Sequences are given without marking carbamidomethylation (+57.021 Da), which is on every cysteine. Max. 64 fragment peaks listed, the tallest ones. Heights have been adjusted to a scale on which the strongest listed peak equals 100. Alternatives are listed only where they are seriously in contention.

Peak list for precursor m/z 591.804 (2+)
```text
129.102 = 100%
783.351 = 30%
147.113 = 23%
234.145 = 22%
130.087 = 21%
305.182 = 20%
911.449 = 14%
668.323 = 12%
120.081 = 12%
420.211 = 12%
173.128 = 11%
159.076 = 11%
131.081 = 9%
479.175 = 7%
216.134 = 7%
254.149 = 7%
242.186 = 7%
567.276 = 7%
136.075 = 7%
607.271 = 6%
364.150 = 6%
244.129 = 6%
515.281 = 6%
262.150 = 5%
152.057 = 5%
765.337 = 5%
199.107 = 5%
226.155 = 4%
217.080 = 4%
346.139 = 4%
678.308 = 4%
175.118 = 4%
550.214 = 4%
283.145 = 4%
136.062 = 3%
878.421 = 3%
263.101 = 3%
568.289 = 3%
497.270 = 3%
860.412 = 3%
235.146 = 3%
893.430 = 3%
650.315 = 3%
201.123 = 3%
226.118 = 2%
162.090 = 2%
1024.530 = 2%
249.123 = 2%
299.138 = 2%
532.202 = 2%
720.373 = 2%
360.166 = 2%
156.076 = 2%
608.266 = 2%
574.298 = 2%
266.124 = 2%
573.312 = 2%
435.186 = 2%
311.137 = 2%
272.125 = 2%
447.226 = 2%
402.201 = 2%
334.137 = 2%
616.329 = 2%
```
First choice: ASLKDTFDASK
Conf.: high, 99%
Modified residues: none | Chemical formula: C51H83N13O19 | Explained intensity: 83% | Backbone bonds with an ion: 9 of 10 | From protein: Calponin-homology (CH) domain-containing protein (PROFUN_04164, A0A2P6NVT1) | Protein positions: 233-243 | Protein's organism: Planoprotostelium fungivorum | Neutral mass: 1181.593 Da | Termini: one end was not made by the enzyme | Stretches of unproven order: A1-S2
Peaks accounted for: 147.113: y1, 234.145: y2, 305.182: y3, 420.211: y4, 567.276: y5, 668.323: y6, 783.351: y7, 911.449: y8, 1024.530: y9, 159.076: b2, 515.281: b5, 616.329: b6, 878.421: b8, 129.102: y1-H2O, 130.087: y1-NH3, 216.134: y2-H2O, 402.201: y4-H2O, 650.315: y6-H2O, 765.337: y7-H2O, 893.430: y8-H2O, 447.226: y8-H2O++, 254.149: b3-H2O, 497.270: b5-H2O, 860.412: b8-H2O, 131.081: a2, 173.128: internal SL-CO, 201.123: internal SL, 217.080: internal DT, 242.186: internal LK, 244.129: internal KD, 249.123: internal TF, 263.101: internal FD, 334.137: internal FDA, 346.139: internal DTF-H2O, 364.150: internal DTF, 435.186: internal TFDA, 479.175: internal DTFD, 120.081: F immonium

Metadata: The protein sample was treated with trypsin for digestion. Instrument | Q Exactive HF.